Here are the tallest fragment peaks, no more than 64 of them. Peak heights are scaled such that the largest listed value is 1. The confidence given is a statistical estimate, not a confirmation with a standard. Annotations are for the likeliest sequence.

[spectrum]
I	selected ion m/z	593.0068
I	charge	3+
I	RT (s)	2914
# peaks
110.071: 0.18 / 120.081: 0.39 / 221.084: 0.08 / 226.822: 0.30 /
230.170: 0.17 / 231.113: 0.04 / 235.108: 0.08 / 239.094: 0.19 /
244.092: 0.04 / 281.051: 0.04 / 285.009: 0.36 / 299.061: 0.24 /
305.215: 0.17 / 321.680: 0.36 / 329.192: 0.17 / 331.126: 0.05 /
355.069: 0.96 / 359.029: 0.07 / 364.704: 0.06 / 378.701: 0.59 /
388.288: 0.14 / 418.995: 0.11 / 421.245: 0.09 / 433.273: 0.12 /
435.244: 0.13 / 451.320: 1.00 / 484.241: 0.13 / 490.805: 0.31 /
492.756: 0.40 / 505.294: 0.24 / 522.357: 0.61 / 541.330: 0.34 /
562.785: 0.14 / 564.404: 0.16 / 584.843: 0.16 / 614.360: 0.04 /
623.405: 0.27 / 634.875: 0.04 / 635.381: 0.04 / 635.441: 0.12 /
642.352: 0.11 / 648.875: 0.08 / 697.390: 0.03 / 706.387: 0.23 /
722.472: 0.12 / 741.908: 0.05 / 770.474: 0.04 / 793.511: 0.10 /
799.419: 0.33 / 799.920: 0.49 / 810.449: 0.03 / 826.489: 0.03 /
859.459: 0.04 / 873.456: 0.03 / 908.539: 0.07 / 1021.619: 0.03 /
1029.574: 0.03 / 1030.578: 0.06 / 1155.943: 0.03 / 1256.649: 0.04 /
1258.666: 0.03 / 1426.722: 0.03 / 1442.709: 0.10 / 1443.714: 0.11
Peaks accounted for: 451.32 (y1 +K[TMTpro]), 564.40 (y2 +I), 635.44 (y3 +A), 722.47 (y4 +S), 793.51 (y5 +A), 908.54 (y6 +D), 1021.62 (y7 +L), 505.29 (b2 +[TMTpro]-AE), 642.35 (b3 +H), 321.68 (b3²⁺), 378.70 (b4²⁺ +N), 435.24 (b5²⁺ +L), 492.76 (b6²⁺ +D), 484.24 (b6-NH3²⁺), 562.79 (b8-H2O²⁺), 614.36 (a3), 110.07 (immonium H), 305.22 (intact tag)
Possible peptides:
#1 [TMTpro]-AEHNLDASAIK[TMTpro] (very strong)
PTMs: a TMTpro tag on the N-terminus and a TMTpro tag on K11; Matched intensity: 36%; Bonds covered: 9 of 10; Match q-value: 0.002; Measured neutral mass: 1775.999 Da; Termini: one end was not made by the enzyme

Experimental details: Enzymatic digestion was performed using trypsin. Measurements were performed with Orbitrap Fusion Lumos as the instrument.